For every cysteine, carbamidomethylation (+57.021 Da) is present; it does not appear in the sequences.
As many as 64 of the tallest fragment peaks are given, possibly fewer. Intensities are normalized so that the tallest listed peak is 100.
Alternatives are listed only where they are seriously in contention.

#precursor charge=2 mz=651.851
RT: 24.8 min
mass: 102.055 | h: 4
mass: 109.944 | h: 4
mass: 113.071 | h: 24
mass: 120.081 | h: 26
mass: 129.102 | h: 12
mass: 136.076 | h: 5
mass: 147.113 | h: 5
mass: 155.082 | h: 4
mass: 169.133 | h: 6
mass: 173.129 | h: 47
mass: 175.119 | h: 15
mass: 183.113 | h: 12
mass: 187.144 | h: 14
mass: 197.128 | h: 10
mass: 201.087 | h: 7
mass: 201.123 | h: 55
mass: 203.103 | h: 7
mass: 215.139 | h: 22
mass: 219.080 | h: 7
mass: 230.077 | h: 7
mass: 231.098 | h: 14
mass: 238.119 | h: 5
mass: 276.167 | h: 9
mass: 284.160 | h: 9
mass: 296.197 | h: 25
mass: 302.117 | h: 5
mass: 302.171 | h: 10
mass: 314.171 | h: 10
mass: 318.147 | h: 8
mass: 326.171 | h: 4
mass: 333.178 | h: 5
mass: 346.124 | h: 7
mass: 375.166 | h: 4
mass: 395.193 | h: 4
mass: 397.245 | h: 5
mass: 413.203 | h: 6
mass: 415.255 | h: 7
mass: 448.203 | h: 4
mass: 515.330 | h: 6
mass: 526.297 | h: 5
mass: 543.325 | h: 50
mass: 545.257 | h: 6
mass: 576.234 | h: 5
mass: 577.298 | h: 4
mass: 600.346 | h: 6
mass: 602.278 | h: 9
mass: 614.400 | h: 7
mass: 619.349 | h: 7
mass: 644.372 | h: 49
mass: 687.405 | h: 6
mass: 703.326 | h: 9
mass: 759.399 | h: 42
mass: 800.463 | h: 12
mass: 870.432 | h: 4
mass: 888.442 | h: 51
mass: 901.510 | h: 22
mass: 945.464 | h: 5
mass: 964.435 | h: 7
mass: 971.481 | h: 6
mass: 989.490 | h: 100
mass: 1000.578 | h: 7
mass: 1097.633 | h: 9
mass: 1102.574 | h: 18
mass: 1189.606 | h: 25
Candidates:
1) ISITEDTPGITR | 99%
PTMs: none | Monoisotopic mass: 1301.6827 Da | Cleavages seen: 9 of 11 | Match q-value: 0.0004 | Organism: Thermoclostridium stercorarium
Explained peaks: 175.12: y1, 276.17: y2, 543.33: y5, 644.37: y6, 759.40: y7, 888.44: y8, 989.49: y9, 1102.57: y10, 1189.61: y11, 201.12: b2, 415.26: b4, 870.43: y8-18, 971.48: y9-18, 183.11: b2-18, 296.20: b3-18, 397.25: b4-18, 173.13: a2, 155.08: internal PG, 187.14: internal IT-28, 197.13: internal IT-18, 203.10: internal TE-28, 215.14: internal IT, 231.10: internal TE, 284.16: internal SIT-18, 302.17: internal SIT, 346.12: internal TED, 102.06: immonium E

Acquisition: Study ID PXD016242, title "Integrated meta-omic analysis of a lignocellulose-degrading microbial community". Sample details: organism: SEM1b microbial consortium (Ruminiclostridium thermocellum, Coprothermobacter proteolyticus, Methanothermobacter thermautotrophicus and others); material: cells from culture; medium: spruce cellulose medium; time: 38 h. Protease: trypsin. The instrument was Q Exactive, and the fragmentation method was HCD.